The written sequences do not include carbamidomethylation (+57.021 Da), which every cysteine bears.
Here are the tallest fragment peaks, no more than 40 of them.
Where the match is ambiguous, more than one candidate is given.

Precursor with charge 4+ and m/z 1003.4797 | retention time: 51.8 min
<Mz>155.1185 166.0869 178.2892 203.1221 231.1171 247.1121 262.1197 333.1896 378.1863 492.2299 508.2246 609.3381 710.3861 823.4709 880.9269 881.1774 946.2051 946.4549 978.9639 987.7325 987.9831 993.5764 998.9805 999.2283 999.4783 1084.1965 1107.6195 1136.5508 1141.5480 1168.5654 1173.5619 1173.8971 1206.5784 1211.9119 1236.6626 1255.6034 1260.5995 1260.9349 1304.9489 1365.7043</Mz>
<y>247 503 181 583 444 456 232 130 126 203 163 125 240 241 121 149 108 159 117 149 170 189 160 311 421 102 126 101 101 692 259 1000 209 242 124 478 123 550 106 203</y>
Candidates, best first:
* VMFNPGDTITSHDGWQM(ox)QVEEVKEENGLLTYIGTR [leaning]
* VM(ox)FNPGDTITSHDGWQMQVEEVKEENGLLTYIGTR [doubtful]
Observed mass: 4009.890 Da
Assigned peaks for the first candidate: {"333.1896": "y(3) +GTR", "609.3381": "y(5) +YI", "710.3861": "y(6) +T", "823.4709": "y(7) +L", "993.5764": "y(9) +GL", "1107.6195": "y(10) +N", "1236.6626": "y(11) +E", "1365.7043": "y(12) +E", "1084.1965": "y(28)^3", "1141.5480": "y(30)^3 +GD", "1173.8971": "y(31)^3 +P", "1211.9119": "y(32)^3 +N", "1260.9349": "y(33)^3 +F", "231.1171": "b(2) +VM", "378.1863": "b(3) +F", "492.2299": "b(4) +N", "203.1221": "a(2)", "998.9805": "prec-H2O^4", "999.2283": "prec-NH3^4", "262.1197": "internal FN", "999.4783": "prec-NH3^4+i"}

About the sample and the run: Origin (species): Escherichia coli. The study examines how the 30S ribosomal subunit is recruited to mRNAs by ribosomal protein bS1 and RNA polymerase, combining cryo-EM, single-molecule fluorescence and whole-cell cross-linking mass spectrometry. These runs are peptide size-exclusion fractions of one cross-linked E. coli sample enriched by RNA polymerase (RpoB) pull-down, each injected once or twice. The sample: fraction: peptide SEC fraction 6. The protease here was trypsin. Setup: Orbitrap Fusion Lumos, HCD.